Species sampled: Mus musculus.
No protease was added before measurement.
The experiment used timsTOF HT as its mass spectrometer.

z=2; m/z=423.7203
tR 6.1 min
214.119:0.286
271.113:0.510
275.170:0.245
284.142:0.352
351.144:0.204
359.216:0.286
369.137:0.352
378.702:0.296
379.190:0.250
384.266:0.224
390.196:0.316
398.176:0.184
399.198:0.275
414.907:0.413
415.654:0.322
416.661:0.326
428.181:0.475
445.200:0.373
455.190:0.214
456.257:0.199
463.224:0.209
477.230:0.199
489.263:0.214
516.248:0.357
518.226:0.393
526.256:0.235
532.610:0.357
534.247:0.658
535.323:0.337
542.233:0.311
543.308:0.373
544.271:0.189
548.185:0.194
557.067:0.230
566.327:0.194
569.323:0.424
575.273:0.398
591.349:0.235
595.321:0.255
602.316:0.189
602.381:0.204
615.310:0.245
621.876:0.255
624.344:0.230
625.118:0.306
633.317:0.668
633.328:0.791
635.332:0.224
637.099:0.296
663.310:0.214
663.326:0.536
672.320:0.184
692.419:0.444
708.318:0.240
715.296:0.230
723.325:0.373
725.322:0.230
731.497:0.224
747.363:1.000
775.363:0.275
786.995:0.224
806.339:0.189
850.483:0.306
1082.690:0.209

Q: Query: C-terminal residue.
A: Alanine [A].

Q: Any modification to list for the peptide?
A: No, none to report.

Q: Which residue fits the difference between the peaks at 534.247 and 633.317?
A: Measured gap 99.070 versus residue mass 99.068: a match to valine (V).

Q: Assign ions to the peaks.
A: 275.170 is y3 +GKA | 390.196 is y4 +D | 477.230 is y5 +S | 534.247 is y6 +G | 633.317 is y7 +V | 747.363 is y8 +N | 214.119 is b2 +VN | 379.190 is b8^2 | 516.248 is y6-H2O | 615.310 is y7-H2O

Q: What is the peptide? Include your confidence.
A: VNVGSDGKA
Posterior probability: 99%